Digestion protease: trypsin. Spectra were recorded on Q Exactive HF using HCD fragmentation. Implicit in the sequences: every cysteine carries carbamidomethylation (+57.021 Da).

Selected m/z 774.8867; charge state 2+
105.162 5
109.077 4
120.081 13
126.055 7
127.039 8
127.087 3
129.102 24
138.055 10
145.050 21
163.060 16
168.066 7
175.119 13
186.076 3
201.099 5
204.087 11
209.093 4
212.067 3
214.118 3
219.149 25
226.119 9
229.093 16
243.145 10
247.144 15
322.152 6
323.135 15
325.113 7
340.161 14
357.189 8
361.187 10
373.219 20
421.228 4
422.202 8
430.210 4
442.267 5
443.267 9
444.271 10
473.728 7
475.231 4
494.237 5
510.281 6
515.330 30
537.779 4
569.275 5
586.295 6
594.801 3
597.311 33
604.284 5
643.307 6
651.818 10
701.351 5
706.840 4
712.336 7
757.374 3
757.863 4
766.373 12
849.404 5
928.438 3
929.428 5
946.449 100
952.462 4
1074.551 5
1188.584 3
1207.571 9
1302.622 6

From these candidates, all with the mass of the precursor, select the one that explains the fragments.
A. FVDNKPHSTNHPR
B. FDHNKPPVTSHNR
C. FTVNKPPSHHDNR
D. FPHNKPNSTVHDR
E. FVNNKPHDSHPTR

FVNNKPHDSHPTR, labeled E.

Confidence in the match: secure, 99%
Assigned peaks: F immonium at 120.081 | y(1) at 175.119 | internal NN-CO at 201.099 | internal VN at 214.118 | a(2) at 219.149 | internal NN at 229.093 | internal NK at 243.145 | b(2) at 247.144 | internal SHP at 322.152 | internal NNK at 357.189 | b(3) at 361.187 | y(3) at 373.219 | y(8)++ at 473.728 | b(4) at 475.231 | y(4) at 510.281 | y(9)++ at 537.779 | b(5)-NH3 at 586.295 | y(10)++ at 594.801 | y(5) at 597.311 | y(11)-NH3++ at 643.307 | y(11)++ at 651.818 | y(12)++ at 701.351 | y(6) at 712.336 | p-NH3++ at 766.373 | y(7) at 849.404 | y(8)-H2O at 928.438 | y(8)-NH3 at 929.428 | y(8) at 946.449 | b(8) at 952.462 | y(9) at 1074.551 | y(10) at 1188.584 | y(11) at 1302.622